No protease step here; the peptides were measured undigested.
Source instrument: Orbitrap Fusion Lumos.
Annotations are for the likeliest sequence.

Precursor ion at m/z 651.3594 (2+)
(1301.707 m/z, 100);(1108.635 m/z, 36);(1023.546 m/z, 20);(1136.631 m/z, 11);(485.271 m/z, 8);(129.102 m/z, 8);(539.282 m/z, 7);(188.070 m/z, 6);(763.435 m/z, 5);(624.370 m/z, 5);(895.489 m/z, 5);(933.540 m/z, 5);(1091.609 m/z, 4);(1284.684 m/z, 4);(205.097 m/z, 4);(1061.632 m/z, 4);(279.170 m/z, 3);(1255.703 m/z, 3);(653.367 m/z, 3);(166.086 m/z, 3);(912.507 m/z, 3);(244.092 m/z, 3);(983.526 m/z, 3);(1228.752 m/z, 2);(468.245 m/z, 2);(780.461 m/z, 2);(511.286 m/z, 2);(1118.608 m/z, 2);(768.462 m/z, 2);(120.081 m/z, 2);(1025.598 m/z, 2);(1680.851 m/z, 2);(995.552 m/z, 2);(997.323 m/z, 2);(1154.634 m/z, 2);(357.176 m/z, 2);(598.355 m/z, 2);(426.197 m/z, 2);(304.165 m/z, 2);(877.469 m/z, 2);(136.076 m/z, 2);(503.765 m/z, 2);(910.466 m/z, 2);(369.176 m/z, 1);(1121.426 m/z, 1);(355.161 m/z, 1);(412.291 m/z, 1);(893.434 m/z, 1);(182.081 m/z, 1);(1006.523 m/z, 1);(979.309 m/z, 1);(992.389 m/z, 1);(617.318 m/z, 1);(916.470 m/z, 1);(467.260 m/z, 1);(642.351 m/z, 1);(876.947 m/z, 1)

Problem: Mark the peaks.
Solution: y(1)+ (166.086), y(2)+ (279.170), y(6)+ (763.435), y(8)+ (933.540), y(9)+ (1061.632), b(3)+ (369.176), b(4)+ (426.197), b(5)+ (539.282), b(7)+ (780.461), b(8)+ (895.489), b(9)+ (1023.546), b(10)+ (1136.631), b(8)-H2O+ (877.469), b(9)-NH3+ (1006.523), b(9)-NH3++ (503.765), a(5)+ (511.286), a(9)+ (995.552), a(10)+ (1108.635), precursor-H2O++ (642.351), precursor+ (1301.707), int. DQI (357.176), int. KGLI (412.291), int. IKDQ (485.271), imm. F (120.081)

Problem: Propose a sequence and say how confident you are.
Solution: (pyro)-QEKGLIKDQIF
Estimated confidence: near certain
Alternatives: none